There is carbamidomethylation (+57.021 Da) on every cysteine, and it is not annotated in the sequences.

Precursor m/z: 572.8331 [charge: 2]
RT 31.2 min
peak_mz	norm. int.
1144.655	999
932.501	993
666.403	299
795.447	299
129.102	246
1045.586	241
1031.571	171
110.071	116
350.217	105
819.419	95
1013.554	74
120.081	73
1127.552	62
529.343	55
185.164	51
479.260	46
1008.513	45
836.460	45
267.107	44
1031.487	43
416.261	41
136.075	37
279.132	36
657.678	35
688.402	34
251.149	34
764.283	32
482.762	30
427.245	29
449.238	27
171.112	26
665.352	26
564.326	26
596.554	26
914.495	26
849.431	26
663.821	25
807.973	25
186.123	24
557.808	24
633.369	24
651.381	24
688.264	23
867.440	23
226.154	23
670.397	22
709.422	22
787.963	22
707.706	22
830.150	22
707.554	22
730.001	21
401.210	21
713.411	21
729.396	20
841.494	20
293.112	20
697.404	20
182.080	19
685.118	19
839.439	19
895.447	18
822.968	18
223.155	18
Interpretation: VLHEHIQRL [0.99]
Modifications: none
Calculated mass: 1143.6513 Da
Error: +0.3 ppm
Share of listed intensity explained: 67%
Backbone bonds with an ion: 7 of 8
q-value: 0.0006
From protein: GTPase-activating protein and VPS9 domain-containing protein 1 (GAPVD1, Q14C86)
Neutral mass: 1143.652 Da
Fragment annotation:
* 110.071 = H immonium
* 185.164 = a2
* 223.155 = internal-LH-CO
* 251.149 = internal-LH
* 267.107 = internal-HE
* 350.217 = b3
* 416.261 = y3
* 479.260 = b4
* 529.343 = y4
* 666.403 = y5
* 729.396 = b6
* 795.447 = y6
* 839.439 = b7-H2O
* 914.495 = y7-H2O
* 932.501 = y7
* 1013.554 = b8
* 1045.586 = y8
* 1144.655 = p

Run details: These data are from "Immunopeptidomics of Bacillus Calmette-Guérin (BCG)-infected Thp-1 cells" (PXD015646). Sample conditions: organism: Homo sapiens infected with Mycobacterium bovis BCG; strain: THP-1; material: macrophage-like cells (PMA-differentiated); treatment: infection with BCG-GFP; extract: HLA class I-bound peptides (W6/32 immunoprecipitation); fraction: pooled even HPLC fractions. Digestion protocol: none (no protease). Instrument used: Orbitrap Fusion Lumos.